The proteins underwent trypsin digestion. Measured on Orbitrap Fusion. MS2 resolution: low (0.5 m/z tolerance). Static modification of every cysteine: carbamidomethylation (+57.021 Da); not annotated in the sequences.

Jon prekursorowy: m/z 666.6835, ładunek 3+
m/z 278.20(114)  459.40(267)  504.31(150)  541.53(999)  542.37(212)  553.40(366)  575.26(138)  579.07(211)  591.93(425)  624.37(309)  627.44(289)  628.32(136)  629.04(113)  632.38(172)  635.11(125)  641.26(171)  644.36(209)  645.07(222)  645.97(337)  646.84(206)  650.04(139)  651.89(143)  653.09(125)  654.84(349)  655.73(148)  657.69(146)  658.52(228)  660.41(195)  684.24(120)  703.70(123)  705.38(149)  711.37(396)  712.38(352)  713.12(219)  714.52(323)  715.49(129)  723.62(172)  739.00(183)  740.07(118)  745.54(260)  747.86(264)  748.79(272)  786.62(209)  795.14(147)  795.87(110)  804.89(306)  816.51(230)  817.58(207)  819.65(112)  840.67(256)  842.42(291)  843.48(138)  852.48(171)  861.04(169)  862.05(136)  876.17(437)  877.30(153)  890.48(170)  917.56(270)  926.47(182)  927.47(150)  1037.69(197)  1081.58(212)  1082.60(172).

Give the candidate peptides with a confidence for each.
YNLIAGIATPAAMSAYAATK
Chance of being right: 99%
Other possibilities: none

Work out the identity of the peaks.
553.40,y5
624.37,y6
711.37,y7
842.42,y8
1081.58,y11
541.53,y11++
591.93,y12++
627.44,y13++
684.24,y14++
747.86,y16++
861.04,y18++
278.20,b2
504.31,b4
632.38,b6
745.54,b7
816.51,b8
917.56,b9
579.07,b12++
644.36,b13++
723.62,b15++
840.67,b17++
876.17,b18++
926.47,b19++
714.52,b15-H2O++
804.89,b16++ or y17++
843.48,y8 iso1
1082.60,y11 iso1

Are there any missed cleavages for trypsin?
Count: 0.

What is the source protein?
ABC transporter substrate-binding protein (PTZ04_09450, A0ABT5URK3), residues 99 to 118 (other genes whose proteins hold it: 1).